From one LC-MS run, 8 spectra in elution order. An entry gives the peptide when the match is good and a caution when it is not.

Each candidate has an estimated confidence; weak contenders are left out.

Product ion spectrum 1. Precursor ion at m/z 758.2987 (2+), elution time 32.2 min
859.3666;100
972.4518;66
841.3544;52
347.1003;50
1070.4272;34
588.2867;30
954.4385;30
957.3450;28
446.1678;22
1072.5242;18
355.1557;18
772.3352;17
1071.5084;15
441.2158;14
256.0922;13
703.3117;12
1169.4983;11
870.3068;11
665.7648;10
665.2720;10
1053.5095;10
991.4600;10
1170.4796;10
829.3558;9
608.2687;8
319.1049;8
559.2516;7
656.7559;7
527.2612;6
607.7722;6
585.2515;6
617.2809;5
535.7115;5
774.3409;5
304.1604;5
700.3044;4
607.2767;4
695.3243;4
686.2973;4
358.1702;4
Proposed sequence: DAC[Carbamidomethyl]VISS[Phospho]DFHER
Match confidence: 0.99
Explained intensity: 66%; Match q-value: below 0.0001; Protein match: Transmembrane 9 superfamily member 2 (TM9SF2, Q99805)
Annotation:
304.1604: y2
319.1049: a3
347.1003: b3
441.2158: y3
446.1678: b4
535.7115: y8++
559.2516: b5
585.2515: y9++
588.2867: y4
656.7559: y10-NH3++
665.2720: y10++
703.3117: y5
772.3352: y6-H3PO4
859.3666: y7-H3PO4
870.3068: y6
957.3450: y7
972.4518: y8-H3PO4
1070.4272: y8
1071.5084: y9-H3PO4
1169.4983: y9

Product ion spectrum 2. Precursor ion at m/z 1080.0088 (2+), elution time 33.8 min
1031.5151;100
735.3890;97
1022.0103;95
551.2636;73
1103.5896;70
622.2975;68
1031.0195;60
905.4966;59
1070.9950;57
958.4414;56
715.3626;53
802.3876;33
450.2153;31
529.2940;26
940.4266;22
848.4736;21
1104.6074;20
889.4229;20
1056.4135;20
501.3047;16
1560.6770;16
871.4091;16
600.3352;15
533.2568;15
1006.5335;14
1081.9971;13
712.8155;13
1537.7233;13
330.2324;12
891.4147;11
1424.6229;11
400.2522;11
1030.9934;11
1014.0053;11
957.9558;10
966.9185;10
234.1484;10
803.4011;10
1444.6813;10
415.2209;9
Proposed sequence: KVTAEADSSS[Phospho]PTGILATSESK
Match confidence: 0.98
Explained intensity: 81%; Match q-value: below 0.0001; Protein match: Shootin-1 (SHTN1, A0MZ66)
Annotation:
234.1484: y2
400.2522: b4
450.2153: y4
501.3047: a5
529.2940: b5
533.2568: y5-H2O
551.2636: y5
600.3352: b6
622.2975: y6
712.8155: b14++
715.3626: b7
735.3890: y7
802.3876: b8
848.4736: y8
871.4091: b9-H2O
889.4229: b9
905.4966: y9
957.9558: b20-H3PO4++
958.4414: b10-H3PO4
1006.5335: y10
1031.0195: p-H3PO4++
1031.5151: p-H3PO4++ isotope
1056.4135: b10
1070.9950: p-H2O++
1103.5896: y11
1424.6229: b14
1444.6813: y14
1537.7233: b15

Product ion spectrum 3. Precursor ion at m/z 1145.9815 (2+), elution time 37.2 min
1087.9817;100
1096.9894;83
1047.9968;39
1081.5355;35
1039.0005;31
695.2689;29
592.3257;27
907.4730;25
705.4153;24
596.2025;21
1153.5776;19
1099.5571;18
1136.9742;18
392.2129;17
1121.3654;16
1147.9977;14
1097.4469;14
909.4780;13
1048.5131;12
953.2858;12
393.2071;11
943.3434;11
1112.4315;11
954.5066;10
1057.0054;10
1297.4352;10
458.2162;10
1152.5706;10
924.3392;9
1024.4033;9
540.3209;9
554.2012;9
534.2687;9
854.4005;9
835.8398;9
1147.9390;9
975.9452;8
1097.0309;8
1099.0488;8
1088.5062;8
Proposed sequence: KGSS[Phospho]SS[Phospho]VC[Carbamidomethyl]SVASSSDISLGSTK
Match confidence: 0.25
Competing matches: KGS[Phospho]SSS[Phospho]VC[Carbamidomethyl]SVASSSDISLGSTK - 0.20; KGSSS[Phospho]S[Phospho]VC[Carbamidomethyl]SVASSSDISLGSTK - 0.20; KGSS[Phospho]S[Phospho]SVC[Carbamidomethyl]SVASSSDISLGSTK - 0.10
Localization is not certain.
Annotation, taking the likeliest candidate:
392.2129: y4
592.3257: y6
596.2025: b6-H3PO4
695.2689: b7-H3PO4
705.4153: y7
907.4730: y9
953.2858: b8
1081.5355: y11
1096.9894: p-H3PO4++
1112.4315: b11-H3PO4
1121.3654: b10-H2O
1136.9742: p-H2O++
1152.5706: y12
1297.4352: b12

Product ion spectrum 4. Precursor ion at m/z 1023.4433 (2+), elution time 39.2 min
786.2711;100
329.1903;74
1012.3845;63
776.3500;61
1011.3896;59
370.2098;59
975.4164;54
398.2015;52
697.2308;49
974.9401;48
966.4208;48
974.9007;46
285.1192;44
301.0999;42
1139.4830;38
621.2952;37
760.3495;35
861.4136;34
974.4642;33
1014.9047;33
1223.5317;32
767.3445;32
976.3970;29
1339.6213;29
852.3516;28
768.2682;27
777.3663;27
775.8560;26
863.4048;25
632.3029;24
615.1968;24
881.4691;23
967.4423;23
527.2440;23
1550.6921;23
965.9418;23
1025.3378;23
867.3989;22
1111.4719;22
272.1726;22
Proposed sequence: S[Phospho]QSLPNSLDYTQTSDPGR
Match confidence: 0.80
Competing matches: SQS[Phospho]LPNSLDYTQTSDPGR - 0.10
Localization is not certain.
Protein match: Regulator of microtubule dynamics protein 3 (RMDN3, Q96TC7)
Annotation, taking the likeliest candidate:
285.1192: b3-H3PO4
329.1903: y3
398.2015: b4-H3PO4
527.2440: internal-PNSLD
632.3029: y6
760.3495: y7
767.3445: y14-NH3++
775.8560: y14++
861.4136: y8
867.3989: y16-NH3++
974.4642: p-H3PO4++
1139.4830: y10
1339.6213: y12
1550.6921: y14

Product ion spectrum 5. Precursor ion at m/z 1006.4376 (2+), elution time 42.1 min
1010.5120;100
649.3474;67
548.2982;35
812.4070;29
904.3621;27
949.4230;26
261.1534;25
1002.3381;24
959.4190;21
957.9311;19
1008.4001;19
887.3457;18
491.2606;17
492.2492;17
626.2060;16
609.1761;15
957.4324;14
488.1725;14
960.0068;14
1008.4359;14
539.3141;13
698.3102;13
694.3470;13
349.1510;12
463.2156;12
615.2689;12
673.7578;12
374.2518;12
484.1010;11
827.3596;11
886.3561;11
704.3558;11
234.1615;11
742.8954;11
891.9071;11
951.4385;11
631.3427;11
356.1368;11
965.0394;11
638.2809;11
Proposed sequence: FLEENS[Phospho]SDPTYTSSLGGK
Match confidence: 0.55
Competing matches: FLEENSS[Phospho]DPTYTSSLGGK - 0.35
Localization is not certain.
Protein match: Ephrin type-B receptor 4 (EPHB4, P54760)
Annotation, taking the likeliest candidate:
261.1534: y3
463.2156: internal-PTYT
484.1010: internal-NS[Phospho]SD
548.2982: y6
615.2689: b5-H2O
631.3427: y7-H2O
649.3474: y7
698.3102: y14-H3PO4++
812.4070: y8
827.3596: y16-H3PO4++
904.3621: b8-H3PO4
957.4324: p-H3PO4++
957.9311: p-H3PO4++ isotope
1002.3381: b8
1010.5120: y10

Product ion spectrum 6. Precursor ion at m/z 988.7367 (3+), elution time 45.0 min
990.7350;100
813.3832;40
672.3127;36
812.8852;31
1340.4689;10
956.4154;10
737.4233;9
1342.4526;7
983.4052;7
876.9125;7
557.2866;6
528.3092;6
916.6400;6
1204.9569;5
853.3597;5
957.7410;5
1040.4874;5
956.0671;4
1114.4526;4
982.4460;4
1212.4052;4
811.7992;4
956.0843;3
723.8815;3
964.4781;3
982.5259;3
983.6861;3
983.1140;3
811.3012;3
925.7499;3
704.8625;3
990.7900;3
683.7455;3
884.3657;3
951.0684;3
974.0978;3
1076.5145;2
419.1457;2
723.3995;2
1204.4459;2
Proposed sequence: MAES[Phospho]PC[Carbamidomethyl]SPSGQQPPSPPS[Phospho]PDELPANVK
Match confidence: 0.35
Competing matches: MAESPC[Carbamidomethyl]S[Phospho]PSGQQPPSPPS[Phospho]PDELPANVK - 0.20
Localization is not certain.
Annotation, taking the likeliest candidate:
528.3092: y5
672.3127: y12++
812.8852: y15++
813.3832: y15++ isotope
876.9125: y16++
956.0843: p-H3PO4+++
956.4154: p-H3PO4+++ isotope
982.5259: y9
1212.4052: b11
1340.4689: b12

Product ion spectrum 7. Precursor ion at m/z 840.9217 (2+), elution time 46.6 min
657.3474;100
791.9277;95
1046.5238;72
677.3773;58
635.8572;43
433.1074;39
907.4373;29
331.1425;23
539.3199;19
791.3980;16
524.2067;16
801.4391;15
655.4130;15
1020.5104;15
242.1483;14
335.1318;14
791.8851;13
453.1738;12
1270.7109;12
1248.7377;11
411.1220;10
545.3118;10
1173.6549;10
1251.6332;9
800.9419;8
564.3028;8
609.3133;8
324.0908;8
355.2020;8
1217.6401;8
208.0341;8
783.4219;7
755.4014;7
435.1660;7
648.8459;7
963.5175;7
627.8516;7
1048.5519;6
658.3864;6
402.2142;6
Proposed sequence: S[Phospho]SLPPVLGTESDATVK
Match confidence: 0.70
Competing matches: SS[Phospho]LPPVLGTESDATVK - 0.20
Localization is not certain.
Protein match: Myosin light chain kinase, smooth muscle (MYLK, Q15746)
Annotation, taking the likeliest candidate:
648.8459: y13-NH3++
657.3474: y13++
791.9277: p-H3PO4++
907.4373: y9
963.5175: b10-H3PO4
1020.5104: y10

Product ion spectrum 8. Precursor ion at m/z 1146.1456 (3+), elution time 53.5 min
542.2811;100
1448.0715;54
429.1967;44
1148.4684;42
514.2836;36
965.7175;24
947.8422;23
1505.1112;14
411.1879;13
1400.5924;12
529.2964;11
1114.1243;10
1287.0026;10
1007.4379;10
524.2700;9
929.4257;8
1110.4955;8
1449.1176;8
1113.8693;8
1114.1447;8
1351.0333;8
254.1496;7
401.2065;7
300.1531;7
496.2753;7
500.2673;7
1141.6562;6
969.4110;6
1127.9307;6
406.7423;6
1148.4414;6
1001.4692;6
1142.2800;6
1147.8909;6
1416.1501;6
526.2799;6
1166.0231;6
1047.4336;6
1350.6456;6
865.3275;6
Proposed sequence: EGLELPPEGVYMVQPQGC[Carbamidomethyl]SDEEDHAEEPS[Phospho]K
Match confidence: 0.50
Competing matches: EGLELPPEGVYMVQPQGC[Carbamidomethyl]S[Phospho]DEEDHAEEPSK - 0.10
Localization is not certain.
Annotation, taking the likeliest candidate:
300.1531: b3
411.1879: b4-H2O
429.1967: b4
514.2836: a5
524.2700: b5-H2O
542.2811: b5
947.8422: y16++
1351.0333: y23++
1448.0715: y25++
1449.1176: b26++
1505.1112: b27-NH3++

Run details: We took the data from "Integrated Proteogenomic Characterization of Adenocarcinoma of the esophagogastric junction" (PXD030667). Species: Homo sapiens. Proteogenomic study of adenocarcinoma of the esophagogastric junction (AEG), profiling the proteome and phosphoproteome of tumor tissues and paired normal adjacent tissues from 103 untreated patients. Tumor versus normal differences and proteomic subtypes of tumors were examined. Proteolysis: trypsin. The instrument in this experiment was autoflex.